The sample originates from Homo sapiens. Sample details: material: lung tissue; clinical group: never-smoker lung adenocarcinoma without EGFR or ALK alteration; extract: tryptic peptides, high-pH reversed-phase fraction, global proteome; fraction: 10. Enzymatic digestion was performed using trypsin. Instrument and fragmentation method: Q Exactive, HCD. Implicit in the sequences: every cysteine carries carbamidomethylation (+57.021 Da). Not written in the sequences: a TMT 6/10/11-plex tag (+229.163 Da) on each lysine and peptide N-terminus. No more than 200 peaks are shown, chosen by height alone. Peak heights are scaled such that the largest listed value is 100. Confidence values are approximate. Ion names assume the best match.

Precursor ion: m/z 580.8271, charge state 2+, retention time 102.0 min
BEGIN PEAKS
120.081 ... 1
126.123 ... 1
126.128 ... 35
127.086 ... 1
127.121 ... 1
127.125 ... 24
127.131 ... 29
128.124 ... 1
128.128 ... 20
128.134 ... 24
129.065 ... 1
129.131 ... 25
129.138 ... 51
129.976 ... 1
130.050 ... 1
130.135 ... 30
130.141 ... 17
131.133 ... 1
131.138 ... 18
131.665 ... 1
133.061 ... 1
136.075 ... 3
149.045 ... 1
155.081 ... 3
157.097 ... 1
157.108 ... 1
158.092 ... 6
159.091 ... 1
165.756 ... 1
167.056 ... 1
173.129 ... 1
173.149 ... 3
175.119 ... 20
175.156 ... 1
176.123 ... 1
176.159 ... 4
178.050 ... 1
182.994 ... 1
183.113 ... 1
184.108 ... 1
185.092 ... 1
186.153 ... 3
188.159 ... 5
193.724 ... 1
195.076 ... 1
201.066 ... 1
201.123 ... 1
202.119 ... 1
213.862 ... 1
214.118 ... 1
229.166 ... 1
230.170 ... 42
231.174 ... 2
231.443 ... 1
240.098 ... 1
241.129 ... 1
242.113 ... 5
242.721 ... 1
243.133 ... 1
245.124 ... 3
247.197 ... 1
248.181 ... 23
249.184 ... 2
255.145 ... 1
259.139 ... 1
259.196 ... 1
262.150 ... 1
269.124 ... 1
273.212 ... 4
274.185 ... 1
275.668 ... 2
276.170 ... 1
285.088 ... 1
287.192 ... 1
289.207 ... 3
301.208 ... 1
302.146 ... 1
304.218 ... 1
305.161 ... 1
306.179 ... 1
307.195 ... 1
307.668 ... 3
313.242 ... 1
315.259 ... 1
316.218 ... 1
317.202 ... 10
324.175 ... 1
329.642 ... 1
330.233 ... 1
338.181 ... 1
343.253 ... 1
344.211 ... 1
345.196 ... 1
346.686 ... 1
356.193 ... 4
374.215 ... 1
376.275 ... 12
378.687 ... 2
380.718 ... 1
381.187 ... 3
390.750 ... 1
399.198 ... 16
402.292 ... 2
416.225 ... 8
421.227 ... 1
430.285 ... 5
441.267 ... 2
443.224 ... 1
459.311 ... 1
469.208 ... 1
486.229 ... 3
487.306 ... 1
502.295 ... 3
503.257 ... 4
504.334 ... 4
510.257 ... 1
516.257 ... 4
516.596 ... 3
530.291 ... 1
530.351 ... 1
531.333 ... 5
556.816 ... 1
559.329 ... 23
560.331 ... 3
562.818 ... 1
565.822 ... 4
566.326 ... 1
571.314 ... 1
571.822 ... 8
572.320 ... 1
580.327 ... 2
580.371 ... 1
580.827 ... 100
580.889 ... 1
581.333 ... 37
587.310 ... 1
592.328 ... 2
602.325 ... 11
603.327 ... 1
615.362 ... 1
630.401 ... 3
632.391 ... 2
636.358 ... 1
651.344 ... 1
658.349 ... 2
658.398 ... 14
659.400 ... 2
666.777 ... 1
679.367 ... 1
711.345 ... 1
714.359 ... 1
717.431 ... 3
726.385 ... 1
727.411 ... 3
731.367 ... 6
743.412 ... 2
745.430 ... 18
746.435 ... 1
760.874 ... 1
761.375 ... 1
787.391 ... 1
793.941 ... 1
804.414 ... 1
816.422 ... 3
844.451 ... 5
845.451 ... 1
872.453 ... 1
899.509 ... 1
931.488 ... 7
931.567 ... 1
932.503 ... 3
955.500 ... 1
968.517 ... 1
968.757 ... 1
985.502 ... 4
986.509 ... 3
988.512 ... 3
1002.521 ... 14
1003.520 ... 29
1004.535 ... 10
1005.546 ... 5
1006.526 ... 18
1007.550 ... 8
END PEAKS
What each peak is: 175.119 [y1 +R]; 262.150 [y2 +S]; 416.225 [y4 +PG]; 503.257 [y5 +S]; 602.325 [y6 +V]; 731.367 [y7 +E]; 844.451 [y8 +L]; 317.202 [b1 +S]; 430.285 [b2 +L]; 559.329 [b3 +E]; 658.398 [b4 +V]; 745.430 [b5 +S]; 899.509 [b7 +PG]; 157.108 [y1-H2O]; 158.092 [y1-NH3]; 245.124 [y2-NH3]; 302.146 [y3-NH3]; 399.198 [y4-NH3]; 486.229 [y5-NH3]; 968.517 [b8-H2O]; 289.207 [a1]; 402.292 [a2]; 531.333 [a3]; 630.401 [a4]; 717.431 [a5]; 571.822 [prec-H2O^2]; 580.827 [prec^2]; 242.113 [SPG internal]; 230.170 [tag ion]; 126.123 [reporter ion]; 126.128 [reporter ion]; 127.121 [reporter ion]; 127.125 [reporter ion]; 127.131 [reporter ion]; 128.124 [reporter ion]; 128.128 [reporter ion]; 128.134 [reporter ion]; 129.131 [reporter ion]; 129.138 [reporter ion]; 130.135 [reporter ion]; 130.141 [reporter ion]; 131.133 [reporter ion]; 131.138 [reporter ion]; 176.123 [y1 iso1]; 231.174 [tag ion iso1]; 560.331 [b3 iso1]; 572.320 [prec-H2O^2 iso1]; 581.333 [prec^2 iso1]; 603.327 [y6 iso1]; 659.400 [b4 iso1]; 746.435 [b5 iso1]; 845.451 [y8 iso1]
Peptide call: SLEVSPGSR (99%)
Monoisotopic mass: 1159.6400 Da
Precursor error: -0.3 ppm
Cleavages seen: 7 of 8
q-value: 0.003
Protein: Testis-expressed protein 264 (TEX264, Q9Y6I9)
Precursor neutral mass: 1159.640 Da